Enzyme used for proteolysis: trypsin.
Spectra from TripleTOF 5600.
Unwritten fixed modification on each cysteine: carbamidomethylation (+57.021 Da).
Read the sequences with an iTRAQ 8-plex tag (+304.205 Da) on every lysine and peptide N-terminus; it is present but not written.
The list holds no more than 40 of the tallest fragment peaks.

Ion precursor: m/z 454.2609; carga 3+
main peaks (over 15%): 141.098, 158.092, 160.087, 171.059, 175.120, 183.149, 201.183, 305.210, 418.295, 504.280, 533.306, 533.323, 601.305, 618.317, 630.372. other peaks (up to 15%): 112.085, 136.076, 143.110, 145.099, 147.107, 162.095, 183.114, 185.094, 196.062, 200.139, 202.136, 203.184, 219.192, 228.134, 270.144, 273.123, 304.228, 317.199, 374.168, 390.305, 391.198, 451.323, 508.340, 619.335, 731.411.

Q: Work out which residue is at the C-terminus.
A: It is arginine (R).

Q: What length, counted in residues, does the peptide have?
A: 9 amino acid residues.

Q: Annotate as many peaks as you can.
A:
175.12  y1
391.20  y3
504.28  y4
618.32  y5
731.41  y6
418.30  b1
533.32  b2
630.37  b3
158.09  y1-NH3
273.12  y2-NH3
374.17  y3-NH3
601.31  y5-NH3
390.31  a1
200.14  internal IN-CO
228.13  internal IN

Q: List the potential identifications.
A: LDPINLTDR, 0.99

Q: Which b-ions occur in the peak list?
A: b1, b2 and b3.

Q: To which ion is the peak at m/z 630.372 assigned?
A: The peak at m/z 630.372 is b3: the first 3 residues (LDP), charge 1+.

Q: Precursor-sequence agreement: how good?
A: The expected m/z is 454.2628, making the error -4.1 ppm.